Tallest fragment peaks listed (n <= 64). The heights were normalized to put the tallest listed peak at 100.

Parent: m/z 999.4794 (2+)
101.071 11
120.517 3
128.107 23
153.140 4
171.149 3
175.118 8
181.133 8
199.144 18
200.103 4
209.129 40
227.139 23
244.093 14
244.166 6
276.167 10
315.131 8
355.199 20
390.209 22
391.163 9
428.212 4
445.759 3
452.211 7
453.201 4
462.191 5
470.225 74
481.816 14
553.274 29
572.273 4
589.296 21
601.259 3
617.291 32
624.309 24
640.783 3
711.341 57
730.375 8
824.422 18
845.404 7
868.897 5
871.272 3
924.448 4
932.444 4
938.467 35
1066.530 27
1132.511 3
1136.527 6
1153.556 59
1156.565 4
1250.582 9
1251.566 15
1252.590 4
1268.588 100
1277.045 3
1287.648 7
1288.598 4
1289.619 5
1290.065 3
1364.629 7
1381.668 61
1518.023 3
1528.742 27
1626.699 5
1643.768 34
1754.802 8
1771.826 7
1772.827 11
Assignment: (ac)-LAQDFLDSQNLSAYNTR (confidence 0.99)
Theoretical neutral mass: 1996.9490 Da | Error: -2.4 ppm | Matched intensity: 89% | Backbone bonds with an ion: 15 of 16 | Source protein: Dipeptidyl peptidase 3 (DPP3, Q9NY33) | Protein's organism: Homo sapiens | Neutral mass: 1996.944 Da | Residues whose order the peaks leave open: L1-A2
Fragment annotation: 101.071 is imm. Q, 128.107 is a_1, 175.118 is y_1, 199.144 is a_2, 200.103 is int. AQ, 209.129 is b_2-H2O, 227.139 is b_2, 244.093 is int. QD, 276.167 is y_2, 315.131 is int. AQD, 355.199 is b_3, 390.209 is y_3, 391.163 is int. QDF, 452.211 is b_4-H2O, 453.201 is b_4-NH3, 470.225 is b_4, 553.274 is y_4, 589.296 is a_5, 617.291 is b_5, 624.309 is y_5, 711.341 is y_6, 730.375 is b_6, 824.422 is y_7, 845.404 is b_7, 932.444 is b_8, 938.467 is y_8, 1066.530 is y_9, 1136.527 is y_10-NH3, 1153.556 is y_10, 1250.582 is y_11-H2O, 1251.566 is y_11-NH3, 1268.588 is y_11, 1364.629 is y_12-NH3, 1381.668 is y_12, 1528.742 is y_13, 1643.768 is y_14, 1754.802 is y_15-NH3, 1771.826 is y_15, 1772.827 is y_15 13C

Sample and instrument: The specimen is from Homo sapiens. Protease: trypsin. Method used for fragmentation: HCD.